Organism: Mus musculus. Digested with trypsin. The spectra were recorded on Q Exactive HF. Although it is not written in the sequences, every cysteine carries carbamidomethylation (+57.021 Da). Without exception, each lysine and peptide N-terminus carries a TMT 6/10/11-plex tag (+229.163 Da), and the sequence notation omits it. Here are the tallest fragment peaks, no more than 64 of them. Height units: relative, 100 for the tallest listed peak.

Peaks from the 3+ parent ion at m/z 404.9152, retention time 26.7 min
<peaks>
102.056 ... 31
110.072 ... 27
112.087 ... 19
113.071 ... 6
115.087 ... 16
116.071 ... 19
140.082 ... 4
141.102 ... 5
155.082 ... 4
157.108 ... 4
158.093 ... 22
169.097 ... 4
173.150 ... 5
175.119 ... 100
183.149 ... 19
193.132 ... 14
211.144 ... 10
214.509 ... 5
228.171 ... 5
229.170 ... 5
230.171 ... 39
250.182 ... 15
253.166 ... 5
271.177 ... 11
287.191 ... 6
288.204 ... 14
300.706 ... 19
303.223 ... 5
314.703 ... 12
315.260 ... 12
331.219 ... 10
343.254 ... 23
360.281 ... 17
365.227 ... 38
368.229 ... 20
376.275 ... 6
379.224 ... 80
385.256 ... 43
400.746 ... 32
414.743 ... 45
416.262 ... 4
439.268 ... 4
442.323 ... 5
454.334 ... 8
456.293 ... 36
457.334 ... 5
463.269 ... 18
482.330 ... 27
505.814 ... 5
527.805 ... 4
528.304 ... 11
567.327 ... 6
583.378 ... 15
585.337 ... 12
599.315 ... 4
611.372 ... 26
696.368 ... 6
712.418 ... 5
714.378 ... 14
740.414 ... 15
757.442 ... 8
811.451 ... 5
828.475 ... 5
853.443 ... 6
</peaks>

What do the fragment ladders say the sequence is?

Neutral mass 1211.724 Da (precursor m/z 404.9152, 3+).

We read the y series from the C-terminus, starting from water plus a proton (19.018):
y1 175.119: +156.101 = R
y2 288.204: +113.085 = L/I
y3 385.256: +97.052 = P
y4 456.293: +71.037 = A
y5 585.337: +129.044 = E
y6 714.378: +129.041 = E
Delta mass, final y ion to intact peptide (MH+): 498.35 = a gap that could be L/I + R, after taking off the terminal +229.16

b fragments, read from the N-terminus, starting with one proton (1.007):
b1 343.254: +342.247 = L/I with the terminal +229.16
b? 757.442: +414.188 = a stretch of undetermined residues
b? 828.475: +71.033 = A
Subtracting water and the last b ion from MH+: 366.25 = a stretch of undetermined residues

From b 343.254, y 714.378 and the neutral mass: 156.11 = R

We match the spectrum to LREEAPLR, calculated mass 1211.719 Da. Note that the steps do not separate L from I.

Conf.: secure, 99%
Peak labels: {"E immonium": 102.056, "R-NH3 immonium": 112.087, "int(AP-CO)": 141.102, "y1-H2O": 157.108, "y1-NH3": 158.093, "int(AP)": 169.097, "y1": 175.119, "int(PL-CO)": 183.149, "y3++": 193.132, "int(PL)": 211.144, "cleaved tag": 230.171, "b2++": 250.182, "y2-NH3": 271.177, "y2": 288.204, "b3++": 314.703, "a1": 315.260, "b1": 343.254, "y3-NH3": 368.229, "b4++": 379.224, "y3": 385.256, "b5++": 414.743, "y4-NH3": 439.268, "y4": 456.293, "b6++": 463.269, "b2-NH3": 482.330, "y5-H2O": 567.327, "y5": 585.337, "b3-NH3": 611.372, "y6-H2O": 696.368, "y6": 714.378, "b4-NH3": 740.414, "b4": 757.442, "b5-NH3": 811.451, "b5": 828.475}